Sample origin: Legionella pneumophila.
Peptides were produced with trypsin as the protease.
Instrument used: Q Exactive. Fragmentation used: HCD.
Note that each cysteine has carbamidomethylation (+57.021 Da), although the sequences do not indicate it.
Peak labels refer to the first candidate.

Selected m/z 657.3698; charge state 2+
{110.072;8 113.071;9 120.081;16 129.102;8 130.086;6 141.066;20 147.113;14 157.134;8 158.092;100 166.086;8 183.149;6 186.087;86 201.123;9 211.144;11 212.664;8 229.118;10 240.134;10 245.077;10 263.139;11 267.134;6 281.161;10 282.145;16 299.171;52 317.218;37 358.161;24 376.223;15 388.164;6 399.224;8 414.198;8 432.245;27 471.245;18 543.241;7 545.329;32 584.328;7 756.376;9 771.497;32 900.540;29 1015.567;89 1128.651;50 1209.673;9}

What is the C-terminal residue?
Lysine, symbol K.

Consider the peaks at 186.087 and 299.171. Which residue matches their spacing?
The separation is 113.084, consistent with leucine or isoleucine (L/I) at residue mass 113.084.

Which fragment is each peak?
147.113 → y(1)
317.218 → y(3)
432.245 → y(4)
545.329 → y(5)
771.497 → y(7)
900.540 → y(8)
1015.567 → y(9)
1128.651 → y(10)
186.087 → b(2)
299.171 → b(3)
414.198 → b(4)
543.241 → b(5)
129.102 → y(1)-H2O
130.086 → y(1)-NH3
281.161 → b(3)-H2O
282.145 → b(3)-NH3
158.092 → a(2)
201.123 → internal LD-CO
229.118 → internal LD
245.077 → internal DE
358.161 → internal LDE
399.224 → internal IIDG
471.245 → internal LDEI

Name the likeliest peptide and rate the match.
NALDEIIIDGIK
ID confidence: secure

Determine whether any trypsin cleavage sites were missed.
Missed cleavages: none.